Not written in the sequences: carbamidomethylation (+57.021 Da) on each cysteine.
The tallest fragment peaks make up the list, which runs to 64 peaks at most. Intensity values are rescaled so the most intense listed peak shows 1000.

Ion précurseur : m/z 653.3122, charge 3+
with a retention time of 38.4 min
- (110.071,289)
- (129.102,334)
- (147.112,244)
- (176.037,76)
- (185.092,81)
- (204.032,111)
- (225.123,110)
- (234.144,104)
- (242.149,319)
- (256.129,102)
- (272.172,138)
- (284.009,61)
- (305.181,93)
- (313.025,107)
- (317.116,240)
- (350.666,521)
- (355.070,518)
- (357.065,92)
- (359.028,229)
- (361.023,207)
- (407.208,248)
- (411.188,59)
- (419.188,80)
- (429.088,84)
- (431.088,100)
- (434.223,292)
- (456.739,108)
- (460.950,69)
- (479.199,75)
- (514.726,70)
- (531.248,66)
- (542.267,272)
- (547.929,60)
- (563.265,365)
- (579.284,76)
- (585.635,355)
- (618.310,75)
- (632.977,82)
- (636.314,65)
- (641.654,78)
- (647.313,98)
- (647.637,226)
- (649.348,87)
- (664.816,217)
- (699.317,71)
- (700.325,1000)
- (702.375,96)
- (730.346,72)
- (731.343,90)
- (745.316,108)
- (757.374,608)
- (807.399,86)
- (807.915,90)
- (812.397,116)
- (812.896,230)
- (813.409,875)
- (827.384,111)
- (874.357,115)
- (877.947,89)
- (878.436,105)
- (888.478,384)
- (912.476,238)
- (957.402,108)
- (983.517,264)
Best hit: [Carbamyl]-CLQGKDETAVLHEEASK
Est. probability: 99%
PTMs: carbamylation on the N-terminus
Precursor error: -3.2 ppm
Source protein: Coiled-coil domain-containing protein 107 (CCDC107, Q8WV48)
Location: 84-100
Neutral mass: 1956.915 Da
Residues the ladder does not order: L2-Q3, G4-K5, D6-T8
Peak annotations:
- (110.071,289) <imm. H>
- (129.102,334) <y1-H2O>
- (147.112,244) <y1>
- (176.037,76) <?>
- (185.092,81) <?>
- (204.032,111) <?>
- (225.123,110) <?>
- (234.144,104) <y2>
- (242.149,319) <internal LQ>
- (256.129,102) <?>
- (272.172,138) <?>
- (284.009,61) <?>
- (305.181,93) <y3>
- (313.025,107) <?>
- (317.116,240) <?>
- (350.666,521) <y6²⁺>
- (355.070,518) <?>
- (357.065,92) <?>
- (359.028,229) <?>
- (361.023,207) <?>
- (407.208,248) <y7²⁺>
- (411.188,59) <?>
- (419.188,80) <?>
- (429.088,84) <?>
- (431.088,100) <?>
- (434.223,292) <y4>
- (456.739,108) <y8²⁺>
- (460.950,69) <?>
- (479.199,75) <?>
- (514.726,70) <b9-H2O²⁺>
- (531.248,66) <?>
- (542.267,272) <?>
- (547.929,60) <?>
- (563.265,365) <y5>
- (579.284,76) <?>
- (585.635,355) <y16³⁺>
- (618.310,75) <?>
- (632.977,82) <?>
- (636.314,65) <?>
- (641.654,78) <?>
- (647.313,98) <precursor-H2O³⁺>
- (647.637,226) <precursor-NH3³⁺>
- (649.348,87) <?>
- (664.816,217) <y12²⁺>
- (699.317,71) <?>
- (700.325,1000) <y6>
- (702.375,96) <?>
- (730.346,72) <?>
- (731.343,90) <?>
- (745.316,108) <?>
- (757.374,608) <y14²⁺>
- (807.399,86) <?>
- (807.915,90) <?>
- (812.397,116) <y15-H2O²⁺>
- (812.896,230) <y15-NH3²⁺>
- (813.409,875) <y7>
- (827.384,111) <b14²⁺>
- (874.357,115) <?>
- (877.947,89) <y16²⁺>
- (878.436,105) <?>
- (888.478,384) <?>
- (912.476,238) <y8>
- (957.402,108) <b8-H2O>
- (983.517,264) <y9>

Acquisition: Sample source (organism): Homo sapiens. Protease for the digest: trypsin. Fragment ions were generated by HCD.